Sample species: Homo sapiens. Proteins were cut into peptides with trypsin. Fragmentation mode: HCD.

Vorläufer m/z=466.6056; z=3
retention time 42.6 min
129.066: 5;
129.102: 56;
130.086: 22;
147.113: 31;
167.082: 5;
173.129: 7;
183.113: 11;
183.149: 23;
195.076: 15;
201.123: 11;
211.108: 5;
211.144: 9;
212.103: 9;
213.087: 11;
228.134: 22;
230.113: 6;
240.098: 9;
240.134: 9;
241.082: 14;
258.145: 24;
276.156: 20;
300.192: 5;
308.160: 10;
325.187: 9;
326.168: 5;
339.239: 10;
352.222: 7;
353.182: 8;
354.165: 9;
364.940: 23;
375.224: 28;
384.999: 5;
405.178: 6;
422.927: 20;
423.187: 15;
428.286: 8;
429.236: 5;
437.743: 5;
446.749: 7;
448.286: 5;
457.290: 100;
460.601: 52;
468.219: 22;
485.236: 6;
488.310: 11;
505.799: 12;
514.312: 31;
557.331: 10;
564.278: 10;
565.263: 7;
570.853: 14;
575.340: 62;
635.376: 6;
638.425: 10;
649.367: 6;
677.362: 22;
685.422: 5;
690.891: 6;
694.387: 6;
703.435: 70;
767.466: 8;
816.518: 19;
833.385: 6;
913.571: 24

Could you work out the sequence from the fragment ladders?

Converting the precursor at m/z 466.6056 (3+) to neutral mass gives 1396.795 Da.

Reading the y ions from the C-terminus, with water plus a proton (19.018) as the start:
y1 147.113: +128.095 = K
y2 276.156: +129.043 = E
y3 375.224: +99.068 = V
y4 488.310: +113.086 = L/I
y5 575.340: +87.030 = S
y6 703.435: +128.095 = K
y7 816.518: +113.083 = L/I
y8 913.571: +97.053 = P
From the last y ion to the intact peptide (MH+): 484.23 = a gap, not read here

What the steps support is <gap 484.23>PLKSLVEK; they leave the rest open. Leu and Ile weigh the same, so both are written L.

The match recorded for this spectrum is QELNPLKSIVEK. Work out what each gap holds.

- QELN: calculated 484.228, observed 484.23
Calculated mass 1396.793 Da; observed 1396.795 Da.

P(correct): 0.99
Fragment annotation: {"y1": 147.11, "y2": 276.16, "y3": 375.22, "y4": 488.31, "y5": 575.34, "y6": 703.44, "y6²⁺": 352.22, "y7": 816.52, "y8": 913.57, "y8²⁺": 457.29, "y9²⁺": 514.31, "y10²⁺": 570.85, "y11²⁺": 635.38, "b4": 485.24, "y1-H2O": 129.10, "y1-NH3": 130.09, "y2-H2O": 258.15, "y5-H2O": 557.33, "y6-H2O": 685.42, "y8-H2O²⁺": 448.29, "y9-NH3²⁺": 505.80, "b2-H2O": 240.10, "b2-NH3": 241.08, "b3-H2O": 353.18, "b3-NH3": 354.17, "b5-H2O": 564.28, "b5-NH3": 565.26, "b6-H2O": 677.36, "b8-H2O²⁺": 446.75, "a2": 230.11, "precursor-H2O³⁺": 460.60, "internal SI-CO": 173.13, "internal SI-H2O": 183.11, "internal PL-CO": 183.15, "internal SI": 201.12, "internal PL": 211.14, "internal NP": 212.10, "internal LN": 228.13, "internal SIV": 300.19, "internal LNP": 325.19, "internal PLK": 339.24, "internal KSIV": 428.29, "internal SIVE": 429.24, "internal PLKSIV": 638.43}